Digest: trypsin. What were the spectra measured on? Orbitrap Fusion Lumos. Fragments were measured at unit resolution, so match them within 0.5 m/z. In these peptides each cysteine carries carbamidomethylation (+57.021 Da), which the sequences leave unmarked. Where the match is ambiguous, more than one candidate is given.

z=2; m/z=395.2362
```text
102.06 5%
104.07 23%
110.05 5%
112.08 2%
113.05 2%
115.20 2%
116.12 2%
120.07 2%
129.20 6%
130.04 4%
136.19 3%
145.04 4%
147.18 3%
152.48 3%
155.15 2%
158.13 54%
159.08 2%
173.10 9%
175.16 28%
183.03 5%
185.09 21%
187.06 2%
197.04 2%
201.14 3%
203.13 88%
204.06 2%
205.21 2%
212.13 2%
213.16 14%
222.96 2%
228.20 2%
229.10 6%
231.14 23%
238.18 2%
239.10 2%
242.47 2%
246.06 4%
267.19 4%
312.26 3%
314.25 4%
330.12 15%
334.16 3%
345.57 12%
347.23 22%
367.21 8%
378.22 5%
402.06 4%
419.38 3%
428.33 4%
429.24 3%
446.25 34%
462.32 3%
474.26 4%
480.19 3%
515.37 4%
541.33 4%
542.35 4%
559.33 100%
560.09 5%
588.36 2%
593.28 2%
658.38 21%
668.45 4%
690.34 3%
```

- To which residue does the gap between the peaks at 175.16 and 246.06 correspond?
  The spacing comes out at 70.90. That corresponds to alanine (A), residue mass 71.04.

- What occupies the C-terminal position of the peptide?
  That is arginine (R).

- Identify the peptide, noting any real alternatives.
  MVLVTAR
How sure: 0.99

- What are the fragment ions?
  158.13 → y1-17
175.16 → y1
203.13 → a2
213.16 → b2-18
229.10 → y2-17
231.14 → b2
246.06 → y2
330.12 → y3-17 or y6^2
347.23 → y3
428.33 → y4-18
446.25 → y4
541.33 → y5-18
542.35 → y5-17
559.33 → y5
658.38 → y6